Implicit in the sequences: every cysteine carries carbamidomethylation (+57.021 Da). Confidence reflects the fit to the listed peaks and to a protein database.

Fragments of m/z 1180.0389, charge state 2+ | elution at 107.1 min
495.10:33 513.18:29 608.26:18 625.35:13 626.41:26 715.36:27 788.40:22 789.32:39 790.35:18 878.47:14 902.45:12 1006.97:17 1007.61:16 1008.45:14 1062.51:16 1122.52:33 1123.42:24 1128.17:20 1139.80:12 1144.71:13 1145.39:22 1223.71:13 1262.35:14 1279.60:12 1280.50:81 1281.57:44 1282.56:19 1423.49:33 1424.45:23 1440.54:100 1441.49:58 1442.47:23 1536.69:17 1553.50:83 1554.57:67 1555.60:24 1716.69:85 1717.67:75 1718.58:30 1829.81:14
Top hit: QWNTLYLCGTDEYGTATETK[Label:13C(6)15N(2)] (confidence 99%)
Modified residues: a heavy SILAC label on K20; Elemental formula: C96[13C]6H151N23[15N]2O37S; Monoisotopic mass: 2358.0565 Da; Precursor mass error: +2.8 ppm; Explained intensity: 75%; Organism: Homo sapiens
Fragment matches: 1440.54 -> y13; 1716.69 -> y15; 1553.50 -> y14; 1280.50 -> y12; 1717.67 -> y15 iso1; 1554.57 -> y14 iso1; 1441.49 -> y13 iso1; 1281.57 -> y12 iso1; 789.32 -> b6-17; 1423.49 -> y13-17; 1122.52 -> y10; 513.18 -> b4-17; 715.36 -> y7; 1123.42 -> y10 iso1; 1424.45 -> y13-17 iso1; 788.40 -> b6-18; 790.35 -> b6-17 iso1; 1536.69 -> y14-17; 1007.61 -> y9; 1062.51 -> b8-17; 1829.81 -> y16; 878.47 -> y8; 625.35 -> b5-18; 902.45 -> b7-17

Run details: The sample was obtained from Homo sapiens. Sample details: strain: RPE-1; material: cell lysate; extract: GFP nanotrap immunoprecipitation; silac channels: GFP (light), GFP-SNX3 (medium), GFP-SNX12 (heavy). The digestion used trypsin. Spectra from LTQ Orbitrap Velos, fragmentation method CID. Expect fragment mass errors of up to 0.5 m/z.